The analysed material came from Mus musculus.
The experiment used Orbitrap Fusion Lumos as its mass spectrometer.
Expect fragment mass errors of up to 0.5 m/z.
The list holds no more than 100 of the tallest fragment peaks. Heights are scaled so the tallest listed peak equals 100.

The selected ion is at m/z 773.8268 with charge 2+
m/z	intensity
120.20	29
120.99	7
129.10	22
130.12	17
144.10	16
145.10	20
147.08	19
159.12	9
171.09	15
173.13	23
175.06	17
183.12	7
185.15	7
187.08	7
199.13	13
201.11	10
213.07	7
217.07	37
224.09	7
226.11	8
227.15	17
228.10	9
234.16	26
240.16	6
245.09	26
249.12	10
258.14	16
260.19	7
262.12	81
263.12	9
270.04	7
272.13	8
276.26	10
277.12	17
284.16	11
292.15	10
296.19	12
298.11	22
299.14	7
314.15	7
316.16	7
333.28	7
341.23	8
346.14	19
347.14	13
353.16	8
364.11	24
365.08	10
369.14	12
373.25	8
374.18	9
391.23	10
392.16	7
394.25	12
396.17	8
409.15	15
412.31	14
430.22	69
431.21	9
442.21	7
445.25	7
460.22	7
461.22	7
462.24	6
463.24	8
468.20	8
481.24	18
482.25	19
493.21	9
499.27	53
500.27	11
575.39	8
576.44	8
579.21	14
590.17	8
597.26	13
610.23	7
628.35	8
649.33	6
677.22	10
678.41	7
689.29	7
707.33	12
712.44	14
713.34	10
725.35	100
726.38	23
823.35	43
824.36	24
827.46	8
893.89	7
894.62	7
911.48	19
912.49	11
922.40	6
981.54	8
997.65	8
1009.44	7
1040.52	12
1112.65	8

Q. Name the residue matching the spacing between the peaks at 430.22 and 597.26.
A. The spacing comes out at 167.04. That corresponds to serine (S) with phosphorylation, residue mass 167.00.

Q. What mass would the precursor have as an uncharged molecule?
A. 1545.639 Da, the result of (m/z minus 1.00728) times 2.

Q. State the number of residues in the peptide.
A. Residues: 13.

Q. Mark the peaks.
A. y1 = 147.08, y2 = 276.26, y3 = 333.28, y4 = 430.22, y5 = 597.26, y7 = 823.35, y9 = 1009.44, b2 = 262.12, b3 = 409.15, y1-H2O = 129.10, y2-H2O = 258.14, y3-NH3 = 316.16, y5-H3PO4 = 499.27, y5-H2O = 579.21, y6-H3PO4 = 628.35, y9-H3PO4 = 911.48, y10-H3PO4 = 1040.52, b2-NH3 = 245.09, b3-H2O = 391.23, b6-NH3 = 707.33, a2 = 234.16, y7^2 or y4-H2O = 412.31, y4 isotope = 431.21, y5-H3PO4 isotope = 500.27, y9-H3PO4 isotope = 912.49

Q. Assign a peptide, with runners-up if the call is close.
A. FNFESVPES(+79.97)PGEK, probability 0.99

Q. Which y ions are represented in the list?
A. y1, y2, y3, y4, y5, y7 and y9.

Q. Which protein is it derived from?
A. Trafficking protein particle complex subunit 9 (Trappc9, Q3U0M1), residues 945 to 957.